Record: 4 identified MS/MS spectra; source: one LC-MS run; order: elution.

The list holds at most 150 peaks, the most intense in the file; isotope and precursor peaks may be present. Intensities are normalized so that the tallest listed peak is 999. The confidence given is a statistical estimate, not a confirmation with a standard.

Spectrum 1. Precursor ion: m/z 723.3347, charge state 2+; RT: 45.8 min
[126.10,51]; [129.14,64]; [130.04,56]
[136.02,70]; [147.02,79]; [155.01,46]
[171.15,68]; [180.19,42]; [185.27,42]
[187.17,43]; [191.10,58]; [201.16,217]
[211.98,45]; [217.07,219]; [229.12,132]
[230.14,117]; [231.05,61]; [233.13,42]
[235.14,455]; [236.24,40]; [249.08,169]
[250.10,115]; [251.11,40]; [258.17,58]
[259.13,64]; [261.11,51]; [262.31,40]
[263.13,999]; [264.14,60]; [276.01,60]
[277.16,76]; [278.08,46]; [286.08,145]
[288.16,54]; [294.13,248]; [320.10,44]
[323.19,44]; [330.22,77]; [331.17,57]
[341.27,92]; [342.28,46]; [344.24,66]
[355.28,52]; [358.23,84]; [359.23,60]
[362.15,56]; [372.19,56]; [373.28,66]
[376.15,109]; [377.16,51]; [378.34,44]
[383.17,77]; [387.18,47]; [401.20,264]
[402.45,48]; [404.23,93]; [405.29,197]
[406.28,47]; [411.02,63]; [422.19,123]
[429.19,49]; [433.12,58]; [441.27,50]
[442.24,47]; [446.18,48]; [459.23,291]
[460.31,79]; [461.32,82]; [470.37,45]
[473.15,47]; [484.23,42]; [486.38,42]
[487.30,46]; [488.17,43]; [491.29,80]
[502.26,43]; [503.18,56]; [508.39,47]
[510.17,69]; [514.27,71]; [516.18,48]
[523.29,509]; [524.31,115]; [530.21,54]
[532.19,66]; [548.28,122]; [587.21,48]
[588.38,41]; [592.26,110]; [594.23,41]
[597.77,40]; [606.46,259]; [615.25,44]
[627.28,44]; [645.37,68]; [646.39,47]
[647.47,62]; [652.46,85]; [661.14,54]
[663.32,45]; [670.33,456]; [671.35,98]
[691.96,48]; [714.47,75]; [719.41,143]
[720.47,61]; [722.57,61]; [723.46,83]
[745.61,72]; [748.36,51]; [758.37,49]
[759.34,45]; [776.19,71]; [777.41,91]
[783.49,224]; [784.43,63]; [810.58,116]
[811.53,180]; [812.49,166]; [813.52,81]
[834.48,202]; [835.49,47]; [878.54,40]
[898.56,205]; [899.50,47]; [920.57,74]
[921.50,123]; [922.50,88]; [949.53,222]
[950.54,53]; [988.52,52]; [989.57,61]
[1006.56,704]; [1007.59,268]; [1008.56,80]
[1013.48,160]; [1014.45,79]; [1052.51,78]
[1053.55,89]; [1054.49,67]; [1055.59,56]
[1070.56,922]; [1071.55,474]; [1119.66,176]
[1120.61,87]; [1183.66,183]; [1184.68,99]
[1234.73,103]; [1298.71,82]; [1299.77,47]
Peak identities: [(263.13, "b2+"), (1070.56, "y9+"), (1006.56, "b9-H2O+"), (523.29, "y4+"), (1071.55, "y9+ M+1"), (670.33, "y5+"), (235.14, "a2+"), (1007.59, "b9-H2O+ M+1"), (294.13, "y2+"), (783.49, "y6+"), (898.56, "y7+"), (405.29, "a4+"), (1183.66, "y10+"), (1013.48, "y8+"), (422.19, "y3+"), (548.28, "b5+"), (524.31, "y4+ M+1"), (592.26, "y10++"), (376.15, "b3+"), (1184.68, "y10+ M+1"), (671.35, "y5+ M+1"), (404.23, "y3-H2O+"), (358.23, "b3-H2O+"), (1298.71, "y11+"), (1014.45, "y8+ M+1"), (1052.51, "y9-H2O+"), (277.16, "y2-NH3+"), (645.37, "b6-H2O+"), (129.14, "y1-H2O+"), (784.43, "y6+ M+1"), (530.21, "b5-H2O+"), (758.37, "b7-H2O+"), (1299.77, "y11+ M+1"), (899.50, "y7+ M+1"), (663.32, "b6+")]
First choice: FN(+0.98)IGDDLFTQM(+15.99)K - 95%

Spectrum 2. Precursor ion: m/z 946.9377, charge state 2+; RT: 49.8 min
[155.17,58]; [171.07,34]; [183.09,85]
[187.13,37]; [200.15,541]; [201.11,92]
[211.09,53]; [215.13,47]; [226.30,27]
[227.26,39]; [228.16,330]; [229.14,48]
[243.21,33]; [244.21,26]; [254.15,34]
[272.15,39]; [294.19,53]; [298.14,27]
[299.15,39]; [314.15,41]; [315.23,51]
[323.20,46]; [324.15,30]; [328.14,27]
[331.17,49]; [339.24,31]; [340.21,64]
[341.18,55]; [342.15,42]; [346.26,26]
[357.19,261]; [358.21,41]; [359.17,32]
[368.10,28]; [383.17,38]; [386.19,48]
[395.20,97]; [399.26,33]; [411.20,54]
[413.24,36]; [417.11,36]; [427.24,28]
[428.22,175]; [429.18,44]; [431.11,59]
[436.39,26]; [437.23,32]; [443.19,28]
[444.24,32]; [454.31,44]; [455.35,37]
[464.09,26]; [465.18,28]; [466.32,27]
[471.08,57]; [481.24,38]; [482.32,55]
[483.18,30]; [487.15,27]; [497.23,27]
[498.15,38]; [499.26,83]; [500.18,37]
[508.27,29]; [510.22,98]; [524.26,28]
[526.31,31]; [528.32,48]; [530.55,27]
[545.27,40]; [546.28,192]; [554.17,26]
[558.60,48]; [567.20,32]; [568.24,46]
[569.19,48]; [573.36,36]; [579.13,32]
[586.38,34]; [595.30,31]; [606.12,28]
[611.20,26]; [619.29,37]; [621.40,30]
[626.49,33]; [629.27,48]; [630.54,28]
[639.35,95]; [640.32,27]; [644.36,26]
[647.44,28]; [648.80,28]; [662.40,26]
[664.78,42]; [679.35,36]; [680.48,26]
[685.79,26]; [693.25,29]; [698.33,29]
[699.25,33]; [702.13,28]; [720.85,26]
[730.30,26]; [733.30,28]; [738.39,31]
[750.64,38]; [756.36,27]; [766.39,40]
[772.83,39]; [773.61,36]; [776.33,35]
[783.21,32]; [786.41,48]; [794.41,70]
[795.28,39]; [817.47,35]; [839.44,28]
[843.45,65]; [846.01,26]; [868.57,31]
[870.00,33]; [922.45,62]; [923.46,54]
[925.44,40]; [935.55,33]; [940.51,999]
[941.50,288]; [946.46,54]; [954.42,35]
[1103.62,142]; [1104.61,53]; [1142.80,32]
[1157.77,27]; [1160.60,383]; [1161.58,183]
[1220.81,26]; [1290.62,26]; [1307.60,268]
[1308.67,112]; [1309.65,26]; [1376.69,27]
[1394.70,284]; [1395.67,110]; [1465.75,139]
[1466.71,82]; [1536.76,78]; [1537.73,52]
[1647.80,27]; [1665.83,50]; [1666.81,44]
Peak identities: [(940.51, "y8+"), (200.15, "a2+"), (1160.60, "y10+"), (228.16, "b2+"), (941.50, "y8+ M+1"), (1394.70, "y12+"), (1307.60, "y11+"), (357.19, "b3+"), (1161.58, "y10+ M+1"), (428.22, "b4+"), (1103.62, "y9+"), (1465.75, "y13+"), (1308.67, "y11+ M+1"), (1395.67, "y12+ M+1"), (510.22, "y4+"), (395.20, "y3+"), (639.35, "y5+"), (499.26, "b5+"), (1466.71, "y13+ M+1"), (1536.76, "y14+"), (843.45, "y7+"), (340.21, "b3-NH3+"), (922.45, "y8-H2O+"), (482.32, "b5-NH3+"), (411.20, "b4-NH3+"), (1104.61, "y9+ M+1"), (211.09, "b2-NH3+"), (294.19, "y2+"), (1537.73, "y14+ M+1"), (1665.83, "y15+"), (786.41, "y6+"), (568.24, "b6-H2O+"), (1666.81, "y15+ M+1"), (429.18, "b4+ M+1"), (358.21, "b3+ M+1"), (481.24, "b5-H2O+"), (500.18, "b5+ M+1"), (586.38, "b6+"), (935.55, "b9-H2O+"), (339.24, "b3-H2O+"), (1647.80, "y15-H2O+"), (1376.69, "y12-H2O+"), (640.32, "y5+ M+1"), (1290.62, "y11-NH3+")]
First choice: NIQ(+0.98)AASFGYPGFEDTFK - 98%

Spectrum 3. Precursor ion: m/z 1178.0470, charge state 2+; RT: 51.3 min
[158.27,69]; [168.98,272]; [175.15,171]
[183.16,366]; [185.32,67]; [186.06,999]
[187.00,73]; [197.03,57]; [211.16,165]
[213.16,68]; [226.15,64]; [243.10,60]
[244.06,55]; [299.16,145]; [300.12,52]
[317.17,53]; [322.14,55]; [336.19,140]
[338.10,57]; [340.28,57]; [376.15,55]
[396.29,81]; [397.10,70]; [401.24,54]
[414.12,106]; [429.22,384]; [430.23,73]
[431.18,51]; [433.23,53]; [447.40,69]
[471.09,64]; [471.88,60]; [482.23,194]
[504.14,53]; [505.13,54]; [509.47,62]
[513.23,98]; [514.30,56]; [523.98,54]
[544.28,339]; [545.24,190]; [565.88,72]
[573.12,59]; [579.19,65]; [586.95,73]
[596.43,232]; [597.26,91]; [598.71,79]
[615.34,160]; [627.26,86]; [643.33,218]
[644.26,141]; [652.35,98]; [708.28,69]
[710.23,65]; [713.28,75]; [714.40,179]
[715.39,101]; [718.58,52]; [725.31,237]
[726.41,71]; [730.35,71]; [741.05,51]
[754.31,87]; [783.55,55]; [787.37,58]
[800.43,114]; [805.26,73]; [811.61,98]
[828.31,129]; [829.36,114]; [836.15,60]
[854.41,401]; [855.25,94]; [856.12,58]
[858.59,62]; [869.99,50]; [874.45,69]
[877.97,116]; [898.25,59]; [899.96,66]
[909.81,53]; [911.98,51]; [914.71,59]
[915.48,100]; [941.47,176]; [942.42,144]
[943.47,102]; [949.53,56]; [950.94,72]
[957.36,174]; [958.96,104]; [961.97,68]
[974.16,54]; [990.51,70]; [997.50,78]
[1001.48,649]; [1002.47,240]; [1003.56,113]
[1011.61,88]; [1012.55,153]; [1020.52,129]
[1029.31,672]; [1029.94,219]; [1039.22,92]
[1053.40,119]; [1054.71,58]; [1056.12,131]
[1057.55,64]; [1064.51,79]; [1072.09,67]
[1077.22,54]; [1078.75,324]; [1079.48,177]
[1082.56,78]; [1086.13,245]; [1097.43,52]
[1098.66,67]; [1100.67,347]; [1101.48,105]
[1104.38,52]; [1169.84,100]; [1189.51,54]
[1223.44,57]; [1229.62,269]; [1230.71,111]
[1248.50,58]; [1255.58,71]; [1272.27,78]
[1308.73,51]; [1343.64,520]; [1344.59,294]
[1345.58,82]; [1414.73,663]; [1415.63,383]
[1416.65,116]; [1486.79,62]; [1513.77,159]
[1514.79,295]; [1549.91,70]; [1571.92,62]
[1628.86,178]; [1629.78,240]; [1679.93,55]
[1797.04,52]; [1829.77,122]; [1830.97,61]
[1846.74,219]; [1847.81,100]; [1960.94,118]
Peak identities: [(186.06, "b2+"), (1029.31, "y17++"), (1414.73, "y12+"), (1001.48, "y8+"), (1343.64, "y11+"), (854.41, "y7+"), (1415.63, "y12+ M+1"), (1100.67, "y9+"), (1344.59, "y11+ M+1"), (168.98, "b2-NH3+"), (1229.62, "y10+"), (1002.47, "y8+ M+1"), (725.31, "y6+"), (596.43, "y5+"), (1846.74, "y15+"), (482.23, "y4+"), (1628.86, "y14+"), (941.47, "b8+"), (175.15, "y1+"), (615.34, "y10++"), (1513.77, "y13+"), (1012.55, "b9+"), (299.16, "b3+"), (1829.77, "y15-NH3+"), (1230.71, "y10+ M+1"), (1101.48, "y9+ M+1"), (1847.81, "y15+ M+1"), (855.25, "y7+ M+1"), (597.26, "y5+ M+1"), (396.29, "b4+"), (1082.56, "y9-H2O+"), (726.41, "y6+ M+1"), (1255.58, "b11+"), (509.47, "b5+"), (1830.97, "y15-NH3+ M+1"), (338.10, "y2+")]
First choice: GQIPIW(+31.99)DVANEVFEENGSYR - 90%

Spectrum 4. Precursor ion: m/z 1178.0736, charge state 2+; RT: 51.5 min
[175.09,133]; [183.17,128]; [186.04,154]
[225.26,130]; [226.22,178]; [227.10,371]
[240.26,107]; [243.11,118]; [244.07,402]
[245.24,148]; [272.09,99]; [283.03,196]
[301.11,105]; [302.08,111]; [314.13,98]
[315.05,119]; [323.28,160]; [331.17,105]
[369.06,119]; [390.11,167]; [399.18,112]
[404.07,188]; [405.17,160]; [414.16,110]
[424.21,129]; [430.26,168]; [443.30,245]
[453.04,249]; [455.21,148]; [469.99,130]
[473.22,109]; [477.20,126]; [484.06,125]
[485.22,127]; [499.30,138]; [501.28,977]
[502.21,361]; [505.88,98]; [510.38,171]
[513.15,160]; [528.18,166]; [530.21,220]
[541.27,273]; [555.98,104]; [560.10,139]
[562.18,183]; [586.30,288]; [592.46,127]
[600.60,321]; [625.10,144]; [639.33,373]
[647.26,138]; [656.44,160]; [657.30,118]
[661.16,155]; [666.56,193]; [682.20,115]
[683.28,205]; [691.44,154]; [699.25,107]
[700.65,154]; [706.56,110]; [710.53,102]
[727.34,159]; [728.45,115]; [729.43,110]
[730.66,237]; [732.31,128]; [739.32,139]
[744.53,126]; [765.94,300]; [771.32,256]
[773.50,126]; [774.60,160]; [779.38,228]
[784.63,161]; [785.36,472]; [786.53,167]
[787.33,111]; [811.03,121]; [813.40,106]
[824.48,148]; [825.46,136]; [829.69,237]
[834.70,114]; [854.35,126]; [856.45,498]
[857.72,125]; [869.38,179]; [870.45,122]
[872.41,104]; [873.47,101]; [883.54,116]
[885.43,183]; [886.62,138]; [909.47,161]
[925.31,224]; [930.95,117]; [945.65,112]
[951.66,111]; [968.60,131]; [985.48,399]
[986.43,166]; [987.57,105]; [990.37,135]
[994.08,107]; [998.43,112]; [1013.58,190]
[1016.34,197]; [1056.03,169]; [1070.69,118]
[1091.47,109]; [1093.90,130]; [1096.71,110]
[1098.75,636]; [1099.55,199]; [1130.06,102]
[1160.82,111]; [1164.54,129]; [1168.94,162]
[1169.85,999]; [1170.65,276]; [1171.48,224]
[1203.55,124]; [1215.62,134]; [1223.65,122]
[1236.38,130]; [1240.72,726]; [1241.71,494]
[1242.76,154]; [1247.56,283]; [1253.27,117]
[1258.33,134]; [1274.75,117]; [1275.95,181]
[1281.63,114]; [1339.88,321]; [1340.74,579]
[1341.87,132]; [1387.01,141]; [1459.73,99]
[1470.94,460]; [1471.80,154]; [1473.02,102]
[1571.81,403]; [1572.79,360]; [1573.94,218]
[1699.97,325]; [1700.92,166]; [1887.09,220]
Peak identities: [(501.28, "y4+"), (1240.72, "y12+"), (1098.75, "y10+"), (856.45, "y8+"), (1241.71, "y12+ M+1"), (785.36, "y7+"), (1470.94, "y14+"), (1571.81, "y15+"), (244.07, "b2+"), (985.48, "y9+"), (639.33, "b5-NH3+"), (227.10, "b2-NH3+"), (502.21, "y4+ M+1"), (1572.79, "y15+ M+1"), (1699.97, "y16+"), (600.60, "y5+"), (1339.88, "y13+"), (1099.55, "y10+ M+1"), (1016.34, "b8+"), (885.43, "b7+"), (226.22, "b2-H2O+"), (786.53, "y7+ M+1"), (1700.92, "y16+ M+1"), (986.43, "y9+ M+1"), (656.44, "b5+"), (323.28, "b3-H2O+"), (1471.80, "y14+ M+1"), (175.09, "y1+"), (998.43, "b8-H2O+")]
First choice: QDPEWQTMVAALQ(+0.98)AGQVPTQR - 98%

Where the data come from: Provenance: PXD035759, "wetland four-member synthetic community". The sample: organism: Ruminiclostridium cellulolyticum + Desulfovibrio vulgaris + Methanospirillum hungatei + Methanosaeta concilii; strain: H10 + Hildenborough + JF-1 + GP6; material: cells (quad-culture cell pellet); medium: modified VM medium with 10 g/L cellulose. Digestion of the proteins employed trypsin. The fragmentation method was HCD, and the measurements were made on LTQ Orbitrap Elite. Expect fragment mass errors of up to 0.5 m/z.